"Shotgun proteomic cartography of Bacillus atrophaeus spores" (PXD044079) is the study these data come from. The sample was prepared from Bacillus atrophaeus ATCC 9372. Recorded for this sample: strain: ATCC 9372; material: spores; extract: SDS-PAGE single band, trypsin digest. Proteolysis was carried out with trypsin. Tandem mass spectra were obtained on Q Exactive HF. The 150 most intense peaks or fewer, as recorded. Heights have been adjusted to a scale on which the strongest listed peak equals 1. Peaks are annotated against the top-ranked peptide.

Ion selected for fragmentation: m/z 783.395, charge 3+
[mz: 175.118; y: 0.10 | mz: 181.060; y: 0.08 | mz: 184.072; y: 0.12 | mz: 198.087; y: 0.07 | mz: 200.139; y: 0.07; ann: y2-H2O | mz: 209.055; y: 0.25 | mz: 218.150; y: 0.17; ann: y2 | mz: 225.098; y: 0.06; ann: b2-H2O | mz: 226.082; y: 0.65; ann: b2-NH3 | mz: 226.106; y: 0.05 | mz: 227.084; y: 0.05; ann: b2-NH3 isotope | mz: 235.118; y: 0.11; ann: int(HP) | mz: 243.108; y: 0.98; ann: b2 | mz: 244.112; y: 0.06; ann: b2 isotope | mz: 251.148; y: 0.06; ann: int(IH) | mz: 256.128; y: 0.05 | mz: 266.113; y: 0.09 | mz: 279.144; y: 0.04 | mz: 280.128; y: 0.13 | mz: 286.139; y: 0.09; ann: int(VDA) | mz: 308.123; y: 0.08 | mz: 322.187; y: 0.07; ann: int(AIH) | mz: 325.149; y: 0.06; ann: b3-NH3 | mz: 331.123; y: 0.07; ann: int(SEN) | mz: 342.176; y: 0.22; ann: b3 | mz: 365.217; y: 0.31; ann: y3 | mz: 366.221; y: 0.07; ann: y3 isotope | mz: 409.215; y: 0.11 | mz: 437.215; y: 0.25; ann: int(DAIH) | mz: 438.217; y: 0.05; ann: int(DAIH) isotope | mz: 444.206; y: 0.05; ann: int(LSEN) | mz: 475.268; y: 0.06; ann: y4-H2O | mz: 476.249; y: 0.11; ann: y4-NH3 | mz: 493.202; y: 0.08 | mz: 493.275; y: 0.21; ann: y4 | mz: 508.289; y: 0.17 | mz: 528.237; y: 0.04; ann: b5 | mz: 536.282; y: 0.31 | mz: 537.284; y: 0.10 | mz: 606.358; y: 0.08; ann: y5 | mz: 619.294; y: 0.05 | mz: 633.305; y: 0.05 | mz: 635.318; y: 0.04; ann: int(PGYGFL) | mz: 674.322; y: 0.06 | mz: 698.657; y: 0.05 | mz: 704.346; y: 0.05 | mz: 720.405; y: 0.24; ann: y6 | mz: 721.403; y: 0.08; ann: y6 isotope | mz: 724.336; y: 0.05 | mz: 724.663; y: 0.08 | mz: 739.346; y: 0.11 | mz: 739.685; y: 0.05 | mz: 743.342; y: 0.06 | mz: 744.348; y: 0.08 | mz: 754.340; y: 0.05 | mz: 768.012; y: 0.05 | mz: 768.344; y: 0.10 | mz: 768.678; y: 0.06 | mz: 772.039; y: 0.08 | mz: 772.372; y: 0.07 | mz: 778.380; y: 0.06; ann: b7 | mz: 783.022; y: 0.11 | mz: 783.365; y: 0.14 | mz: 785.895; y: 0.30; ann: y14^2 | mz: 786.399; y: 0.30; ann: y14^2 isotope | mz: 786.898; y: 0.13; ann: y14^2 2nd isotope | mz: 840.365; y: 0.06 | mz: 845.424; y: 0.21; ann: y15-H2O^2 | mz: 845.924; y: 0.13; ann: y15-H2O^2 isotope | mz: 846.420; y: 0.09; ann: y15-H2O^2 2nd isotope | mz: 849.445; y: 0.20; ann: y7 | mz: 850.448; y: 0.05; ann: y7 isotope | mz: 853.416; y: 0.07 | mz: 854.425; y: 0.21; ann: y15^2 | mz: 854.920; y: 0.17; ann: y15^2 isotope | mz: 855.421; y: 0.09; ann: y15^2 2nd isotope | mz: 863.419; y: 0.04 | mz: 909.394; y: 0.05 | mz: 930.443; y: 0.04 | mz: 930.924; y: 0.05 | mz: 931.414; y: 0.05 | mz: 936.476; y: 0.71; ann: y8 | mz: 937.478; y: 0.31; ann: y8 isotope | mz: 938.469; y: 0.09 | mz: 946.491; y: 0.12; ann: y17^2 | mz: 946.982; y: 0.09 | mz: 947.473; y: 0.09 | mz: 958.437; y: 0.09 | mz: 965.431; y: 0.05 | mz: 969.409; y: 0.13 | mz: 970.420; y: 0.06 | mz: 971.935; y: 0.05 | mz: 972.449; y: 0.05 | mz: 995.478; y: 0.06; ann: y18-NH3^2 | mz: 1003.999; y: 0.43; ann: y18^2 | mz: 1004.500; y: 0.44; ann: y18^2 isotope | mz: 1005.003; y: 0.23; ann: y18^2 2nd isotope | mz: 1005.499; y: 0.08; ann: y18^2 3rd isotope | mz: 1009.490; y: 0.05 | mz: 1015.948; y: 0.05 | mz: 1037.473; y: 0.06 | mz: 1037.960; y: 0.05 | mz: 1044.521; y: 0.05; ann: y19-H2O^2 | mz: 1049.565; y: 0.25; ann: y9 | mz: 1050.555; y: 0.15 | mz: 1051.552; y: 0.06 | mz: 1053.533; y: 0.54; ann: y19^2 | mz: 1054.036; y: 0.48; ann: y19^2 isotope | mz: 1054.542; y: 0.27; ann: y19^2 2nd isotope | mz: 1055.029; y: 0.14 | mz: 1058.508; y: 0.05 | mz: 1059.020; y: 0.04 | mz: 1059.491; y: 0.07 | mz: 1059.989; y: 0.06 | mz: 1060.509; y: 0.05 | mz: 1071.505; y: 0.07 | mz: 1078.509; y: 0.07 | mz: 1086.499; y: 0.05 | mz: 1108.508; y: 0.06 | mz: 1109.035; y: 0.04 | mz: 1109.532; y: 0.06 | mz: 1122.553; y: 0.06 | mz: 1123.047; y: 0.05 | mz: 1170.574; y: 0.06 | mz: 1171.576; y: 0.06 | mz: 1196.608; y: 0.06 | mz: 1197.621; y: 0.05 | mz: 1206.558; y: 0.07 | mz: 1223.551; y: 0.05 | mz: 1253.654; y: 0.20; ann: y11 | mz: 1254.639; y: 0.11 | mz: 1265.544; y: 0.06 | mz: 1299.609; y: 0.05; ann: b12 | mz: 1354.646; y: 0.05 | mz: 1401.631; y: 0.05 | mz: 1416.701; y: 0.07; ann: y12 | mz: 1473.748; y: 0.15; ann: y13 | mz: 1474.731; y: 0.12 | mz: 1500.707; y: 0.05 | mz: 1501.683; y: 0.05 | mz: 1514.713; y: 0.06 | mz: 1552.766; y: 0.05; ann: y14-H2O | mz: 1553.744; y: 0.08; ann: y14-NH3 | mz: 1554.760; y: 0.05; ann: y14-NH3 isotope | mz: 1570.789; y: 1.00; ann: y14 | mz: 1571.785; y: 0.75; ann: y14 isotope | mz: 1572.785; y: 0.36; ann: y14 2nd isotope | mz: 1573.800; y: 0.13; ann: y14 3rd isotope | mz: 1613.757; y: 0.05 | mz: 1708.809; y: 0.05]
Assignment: NQVDAIHPGYGFLSENIQFAK, 99%
Monoisotopic mass: 2347.1597 Da
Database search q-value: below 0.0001
Protein: Pyruvate carboxylase (BATR1942_05205, A0ABM5LVT0)
Neutral mass: 2347.163 Da
Residues whose order the peaks leave open: N1-Q2, G11-F12, A20-K21